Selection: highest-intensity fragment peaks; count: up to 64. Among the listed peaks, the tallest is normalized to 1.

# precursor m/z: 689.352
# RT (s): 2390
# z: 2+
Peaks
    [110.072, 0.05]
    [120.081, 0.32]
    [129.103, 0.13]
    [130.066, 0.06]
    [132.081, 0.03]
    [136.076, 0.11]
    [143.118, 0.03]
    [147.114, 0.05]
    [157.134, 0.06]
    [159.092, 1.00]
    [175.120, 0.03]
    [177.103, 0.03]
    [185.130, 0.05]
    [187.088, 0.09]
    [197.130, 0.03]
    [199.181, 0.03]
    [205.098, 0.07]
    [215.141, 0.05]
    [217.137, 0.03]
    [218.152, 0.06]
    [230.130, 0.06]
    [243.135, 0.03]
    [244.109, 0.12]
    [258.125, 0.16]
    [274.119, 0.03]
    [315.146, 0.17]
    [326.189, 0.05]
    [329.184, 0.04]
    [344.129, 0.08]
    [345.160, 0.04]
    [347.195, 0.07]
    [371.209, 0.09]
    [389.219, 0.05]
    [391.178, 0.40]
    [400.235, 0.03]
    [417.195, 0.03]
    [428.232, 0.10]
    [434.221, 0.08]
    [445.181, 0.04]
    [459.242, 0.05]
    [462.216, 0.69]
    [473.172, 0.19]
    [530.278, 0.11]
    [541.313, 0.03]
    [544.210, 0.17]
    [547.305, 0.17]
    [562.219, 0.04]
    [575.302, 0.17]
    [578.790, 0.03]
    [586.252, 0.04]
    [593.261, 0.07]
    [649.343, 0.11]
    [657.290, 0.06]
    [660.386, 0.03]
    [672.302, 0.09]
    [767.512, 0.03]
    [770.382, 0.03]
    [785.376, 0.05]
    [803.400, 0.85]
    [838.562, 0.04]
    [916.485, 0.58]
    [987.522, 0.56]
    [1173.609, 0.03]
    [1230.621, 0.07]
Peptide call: FGWAIIPMDEAK
Confidence: confident, 99%
Formula: C65H96N14O17S
Calculated mass: 1376.6799 Da
Source protein: Imidazoleglycerol-phosphate dehydratase (hisB, P60888)
Species: Methanococcus maripaludis
Observed mass: 1376.689 Da
Residues whose order the peaks leave open: I6-P7
Annotation: 147.114 = y1, 218.152 = y2, 347.195 = y3, 593.261 = y5, 803.400 = y7, 987.522 = y9, 1173.609 = y10, 1230.621 = y11, 205.098 = b2, 391.178 = b3, 462.216 = b4, 575.302 = b5, 916.485 = b8, 129.103 = y1-H2O, 329.184 = y3-H2O, 672.302 = y6-H2O, 578.790 = y10-NH3++, 187.088 = b2-H2O, 177.103 = a2, 434.221 = a4, 547.305 = a5, 157.134 = internal AI-CO, 185.130 = internal AI, 230.130 = internal WA-CO, 244.109 = internal GW, 258.125 = internal WA, 315.146 = internal GWA, 344.129 = internal PMD, 371.209 = internal WAI, 428.232 = internal GWAI, 473.172 = internal PMDE, 544.210 = internal PMDEA, 120.081 = imm(F), 159.092 = imm(W)

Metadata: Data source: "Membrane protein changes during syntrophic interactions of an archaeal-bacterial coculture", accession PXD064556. The study's record names Nitratidesulfovibrio vulgaris str. Hildenborough and Methanococcus maripaludis S2. Experimental condition: material: whole cells; medium: CCMA medium, anaerobic, 37 °C; time: stationary phase. Proteolysis: trypsin. Spectra from Orbitrap Exploris 480, fragmentation method HCD.